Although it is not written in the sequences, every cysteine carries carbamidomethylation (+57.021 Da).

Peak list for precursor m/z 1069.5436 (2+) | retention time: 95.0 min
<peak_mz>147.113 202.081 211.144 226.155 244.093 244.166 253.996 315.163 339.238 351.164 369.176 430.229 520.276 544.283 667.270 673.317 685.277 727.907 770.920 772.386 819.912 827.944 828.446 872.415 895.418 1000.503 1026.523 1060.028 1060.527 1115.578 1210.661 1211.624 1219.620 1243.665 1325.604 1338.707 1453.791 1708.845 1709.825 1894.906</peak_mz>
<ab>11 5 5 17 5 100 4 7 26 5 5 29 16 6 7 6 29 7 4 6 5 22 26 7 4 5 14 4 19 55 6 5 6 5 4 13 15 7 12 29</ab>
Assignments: 147.113 (y1), 244.166 (y2), 430.229 (y4), 673.317 (y6), 772.386 (y7), 1115.578 (y10), 1243.665 (y11), 1453.791 (y13), 770.920 (y14++), 827.944 (y15++), 369.176 (b4), 685.277 (b7), 895.418 (b9), 1219.620 (b12), 1708.845 (b16), 1894.906 (b18), 226.155 (y2-H2O), 1000.503 (y9-H2O), 351.164 (b4-H2O), 667.270 (b7-H2O), 1060.527 (p-H2O++), 202.081 (int(NS)), 211.144 (int(PL)), 244.093 (int(QD)), 339.238 (int(PLK)), 828.446 (y15++ M+1)
Possible peptides:
* [-17.0265]-QVGTDNSPLKPVFVQDGEPK, 99%
PTMs: cyclisation to pyroglutamate on the N-terminus; Precursor error: +1.6 ppm; Cleavages seen: 12 of 19; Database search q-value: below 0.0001; Source protein: Neuroglian (NEMVEDRAFT_v1g240518, A7RT95); Order not shown by the fragments: Q1-T4, P8-L9, P11-V12, Q15-D16, G17-E18

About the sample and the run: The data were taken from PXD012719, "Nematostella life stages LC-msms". The specimen is from Nematostella vectensis. The proteins underwent trypsin digestion. The mass spectrometer used was Q Exactive, with HCD as the fragmentation method.